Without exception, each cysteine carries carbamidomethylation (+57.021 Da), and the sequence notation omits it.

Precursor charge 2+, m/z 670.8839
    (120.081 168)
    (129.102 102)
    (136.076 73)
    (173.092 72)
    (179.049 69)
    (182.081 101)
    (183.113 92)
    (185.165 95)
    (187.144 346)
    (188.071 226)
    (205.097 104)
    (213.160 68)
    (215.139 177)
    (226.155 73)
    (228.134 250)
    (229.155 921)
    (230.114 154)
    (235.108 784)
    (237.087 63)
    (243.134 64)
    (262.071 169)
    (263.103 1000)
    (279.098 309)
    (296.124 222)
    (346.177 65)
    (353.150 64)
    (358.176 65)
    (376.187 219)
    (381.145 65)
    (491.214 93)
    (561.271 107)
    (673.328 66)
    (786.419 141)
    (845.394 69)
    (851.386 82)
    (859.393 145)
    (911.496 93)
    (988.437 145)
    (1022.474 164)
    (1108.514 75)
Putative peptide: TAGIVIPKPVSVC
Est. probability: 75%
Not ruled out: none of these [25%]
Precursor neutral mass: 1339.753 Da
Peak identities:
ion	m/z
b2	173.092
y1	179.049
b3	230.114
y5	561.271
y7	786.419

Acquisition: This sample is of Caenorhabditis elegans origin. Experimental condition: strain: syp-4::ha(ie29); gfp::cosa-1(meIs8); genotype: HA-tagged SYP-4, GFP-tagged COSA-1; material: meiotic nuclei from germline; time: young adult (48 hours after L1); medium: peptone-enriched nematode growth medium with E. coli OP50; treatment: bait: anti-HA antibody (SYP-4::HA); extract: anti-HA immunoprecipitation, in-gel digestion. enzyme=chymotrypsin.